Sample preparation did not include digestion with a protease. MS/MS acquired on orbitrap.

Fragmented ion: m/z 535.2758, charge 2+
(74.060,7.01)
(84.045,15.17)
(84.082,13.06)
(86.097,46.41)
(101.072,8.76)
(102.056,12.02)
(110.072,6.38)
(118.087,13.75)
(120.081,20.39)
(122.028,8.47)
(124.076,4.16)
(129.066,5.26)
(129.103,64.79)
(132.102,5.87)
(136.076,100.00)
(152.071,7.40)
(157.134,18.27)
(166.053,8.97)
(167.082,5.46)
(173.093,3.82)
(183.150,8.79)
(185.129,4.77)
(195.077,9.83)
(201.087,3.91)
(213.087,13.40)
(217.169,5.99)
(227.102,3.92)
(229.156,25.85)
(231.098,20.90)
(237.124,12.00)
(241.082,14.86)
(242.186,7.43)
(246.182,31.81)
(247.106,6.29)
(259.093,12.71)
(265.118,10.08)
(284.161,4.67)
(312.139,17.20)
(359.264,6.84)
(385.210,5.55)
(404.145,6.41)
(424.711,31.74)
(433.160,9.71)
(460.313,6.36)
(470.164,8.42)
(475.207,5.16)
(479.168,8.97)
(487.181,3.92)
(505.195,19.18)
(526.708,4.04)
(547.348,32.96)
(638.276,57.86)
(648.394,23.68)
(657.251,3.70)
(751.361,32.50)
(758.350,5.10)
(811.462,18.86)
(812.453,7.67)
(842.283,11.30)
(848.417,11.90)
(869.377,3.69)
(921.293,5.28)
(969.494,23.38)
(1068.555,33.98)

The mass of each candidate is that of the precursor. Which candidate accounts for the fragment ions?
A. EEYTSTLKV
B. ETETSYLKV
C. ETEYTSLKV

A
The counts of b and y ions that match are 8 for A, 4 for B and 5 for C.

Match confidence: firm
Explained peaks:
74.060	imm T
84.045	imm E-18
84.082	imm K-17
86.097	imm L/I
102.056	a1
118.087	y1
136.076	imm Y
229.156	y2-17
231.098	a2
237.124	int(YT-28)
241.082	b2-18
242.186	int(LK)
246.182	y2
247.106	int(YT-18)
259.093	b2
265.118	int(YT)
359.264	y3
404.145	b3-18
460.313	y4
505.195	b4-18
547.348	y5
648.394	y6
811.462	y7